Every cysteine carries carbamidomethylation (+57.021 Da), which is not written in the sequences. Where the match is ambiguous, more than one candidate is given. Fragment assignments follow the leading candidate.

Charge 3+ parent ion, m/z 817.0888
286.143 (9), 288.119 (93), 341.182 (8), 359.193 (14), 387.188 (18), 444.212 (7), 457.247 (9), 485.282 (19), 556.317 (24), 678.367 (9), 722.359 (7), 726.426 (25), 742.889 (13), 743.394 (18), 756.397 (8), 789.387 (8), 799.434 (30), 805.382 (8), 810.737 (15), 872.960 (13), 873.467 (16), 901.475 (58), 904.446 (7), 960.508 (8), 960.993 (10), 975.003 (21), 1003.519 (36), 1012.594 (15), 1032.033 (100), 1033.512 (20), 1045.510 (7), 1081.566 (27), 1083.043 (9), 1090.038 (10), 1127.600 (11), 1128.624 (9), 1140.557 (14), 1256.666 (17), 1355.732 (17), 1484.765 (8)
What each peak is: 485.28: y4; 556.32: y5; 726.43: y7; 1012.59: y10; 1127.60: y11; 1256.67: y12; 1355.73: y13; 678.37: y13 2+; 1484.77: y14; 742.89: y14 2+; 799.43: y15 2+; 872.96: y16 2+; 901.48: y17 2+; 975.00: y18 2+; 1003.52: y19 2+; 1032.03: y20 2+; 1081.57: y21 2+; 288.12: b3; 387.19: b4; 444.21: b5; 359.19: a4; 743.39: y14 2+ isotope; 873.47: y16 2+ isotope
First choice: TGEVGGFGFLEVEDTGKGIAPNVR
ID confidence: probable
Lower-ranked matches: none close
Modifications: none
Chemical formula: C108H169N29O36
Theoretical neutral mass: 2448.2285 Da
Share of listed intensity explained: 78%
Bonds covered: 15 of 23
From protein: histidine kinase (MXAN_4444, Q1D408)
Measured neutral mass: 2448.245 Da
Stretches of unproven order: T1-E3, T15-K17, G18-I19, P21-R24

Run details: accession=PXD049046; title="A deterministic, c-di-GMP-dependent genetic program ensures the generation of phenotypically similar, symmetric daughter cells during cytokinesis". Sample: Myxococcus xanthus. Sample details: material: cells; treatment: biotin 100 µM and cephalexin 35 µg/ml; time: 4 h; medium: 1% CTT liquid medium; extract: streptavidin enrichment of biotinylated proteins, on-bead tryptic digest. Enzymatic digestion was performed using trypsin. The measurements used Orbitrap Exploris 480 as the mass spectrometer and HCD for fragmentation.